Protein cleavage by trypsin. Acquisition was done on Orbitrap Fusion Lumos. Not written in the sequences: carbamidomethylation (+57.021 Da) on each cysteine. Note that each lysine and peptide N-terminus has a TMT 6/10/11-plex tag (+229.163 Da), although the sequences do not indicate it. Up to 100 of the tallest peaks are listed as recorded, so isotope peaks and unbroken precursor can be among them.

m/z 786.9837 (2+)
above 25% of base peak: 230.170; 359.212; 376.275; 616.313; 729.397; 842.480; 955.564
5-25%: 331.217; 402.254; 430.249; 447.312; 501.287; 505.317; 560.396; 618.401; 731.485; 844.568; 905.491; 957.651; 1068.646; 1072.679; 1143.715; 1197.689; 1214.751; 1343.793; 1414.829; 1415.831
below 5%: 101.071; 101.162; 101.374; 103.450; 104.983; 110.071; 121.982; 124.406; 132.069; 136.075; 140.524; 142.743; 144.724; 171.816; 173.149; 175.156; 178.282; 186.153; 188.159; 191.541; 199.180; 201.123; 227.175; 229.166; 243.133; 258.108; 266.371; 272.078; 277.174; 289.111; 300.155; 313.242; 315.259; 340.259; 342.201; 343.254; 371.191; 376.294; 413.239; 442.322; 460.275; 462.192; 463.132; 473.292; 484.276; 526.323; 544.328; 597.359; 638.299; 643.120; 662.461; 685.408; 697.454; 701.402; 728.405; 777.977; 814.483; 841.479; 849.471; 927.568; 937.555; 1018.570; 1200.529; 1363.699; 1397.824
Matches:
1) EAADIILLEK - confident
Formula: C66[13C]8H127N13[15N]2O21
Monoisotopic mass: 1571.9540 Da
Precursor mass error: -0.7 ppm
Backbone bonds with an ion: 9 of 9
Precursor neutral mass: 1571.953 Da
Fragment assignments:
y1 376.275
y2 505.317
y3 618.401
y4 731.485
y5 844.568
y6 957.651
y7 1072.679
y8 1143.715
y9 1214.751
b1 359.212
b2 430.249
b3 501.287
b4 616.313
b5 729.397
b6 842.480
b7 955.564
b8 1068.646
b9 1197.689
b7-H2O 937.555
a1 331.217
a2 402.254
a3 473.292
a5 701.402
a6 814.483
a7 927.568
precursor-H2O++ 777.977
internal II-CO 199.180
internal II 227.175
internal LE 243.133
internal AAD 258.108
internal ADI 300.155
internal IIL 340.259
internal DII 342.201
internal AADI 371.191
internal ADII 413.239
cleaved tag 230.170